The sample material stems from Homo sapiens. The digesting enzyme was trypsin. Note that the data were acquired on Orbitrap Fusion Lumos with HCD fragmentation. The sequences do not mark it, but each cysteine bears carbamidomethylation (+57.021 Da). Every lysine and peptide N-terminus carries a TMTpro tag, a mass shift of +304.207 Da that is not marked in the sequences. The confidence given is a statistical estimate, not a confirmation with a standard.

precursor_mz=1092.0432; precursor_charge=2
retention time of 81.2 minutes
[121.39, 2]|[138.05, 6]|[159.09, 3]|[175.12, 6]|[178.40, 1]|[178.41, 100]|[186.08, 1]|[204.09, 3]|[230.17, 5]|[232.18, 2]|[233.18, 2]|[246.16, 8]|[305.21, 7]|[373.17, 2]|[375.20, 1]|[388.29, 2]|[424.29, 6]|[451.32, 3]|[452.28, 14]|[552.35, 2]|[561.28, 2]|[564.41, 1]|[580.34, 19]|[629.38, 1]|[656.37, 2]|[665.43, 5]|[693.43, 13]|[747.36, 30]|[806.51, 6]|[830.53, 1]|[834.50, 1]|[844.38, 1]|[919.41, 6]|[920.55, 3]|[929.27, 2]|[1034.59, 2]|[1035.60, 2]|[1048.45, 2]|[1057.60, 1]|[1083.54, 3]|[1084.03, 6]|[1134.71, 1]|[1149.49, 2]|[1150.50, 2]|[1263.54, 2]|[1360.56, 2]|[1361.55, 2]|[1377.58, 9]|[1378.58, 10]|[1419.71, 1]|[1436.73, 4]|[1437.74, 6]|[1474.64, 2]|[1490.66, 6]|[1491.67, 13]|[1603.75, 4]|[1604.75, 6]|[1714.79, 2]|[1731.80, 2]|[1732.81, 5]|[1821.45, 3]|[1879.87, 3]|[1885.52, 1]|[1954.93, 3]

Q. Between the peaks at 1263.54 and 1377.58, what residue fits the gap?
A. Gap: 114.04 | Match: asparagine (N) | Residue mass: 114.04

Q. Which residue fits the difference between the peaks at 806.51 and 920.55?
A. The observed gap, 114.04, agrees with the residue mass of asparagine (N), 114.04.

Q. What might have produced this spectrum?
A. FQIINNTEGDWWEAR (99%)

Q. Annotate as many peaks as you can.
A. 175.12 (y1), 246.16 (y2), 375.20 (y3), 561.28 (y4), 747.36 (y5), 919.41 (y7), 1048.45 (y8), 1149.49 (y9), 1263.54 (y10), 1377.58 (y11), 1490.66 (y12), 1603.75 (y13), 1731.80 (y14), 452.28 (b1), 580.34 (b2), 693.43 (b3), 806.51 (b4), 920.55 (b5), 1034.59 (b6), 1436.73 (b10), 844.38 (y6-H2O), 1360.56 (y11-NH3), 1714.79 (y14-NH3), 1419.71 (b10-NH3), 424.29 (a1), 552.35 (a2), 665.43 (a3), 1083.54 (precursor-NH3^2), 373.17 (int(WW)), 159.09 (W immonium), 305.21 (tag ion), 1035.60 (b6+i), 1084.03 (precursor-NH3^2+i), 1150.50 (y9+i), 1361.55 (y11-NH3+i), 1378.58 (y11+i), 1437.74 (b10+i), 1604.75 (y13+i)

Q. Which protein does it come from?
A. Tyrosine-protein kinase Yes (YES1, P07947), residues 118 to 132.

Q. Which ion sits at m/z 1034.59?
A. For m/z 1034.59, the assignment is b6: the first 6 residues (FQIINN), charge 1+.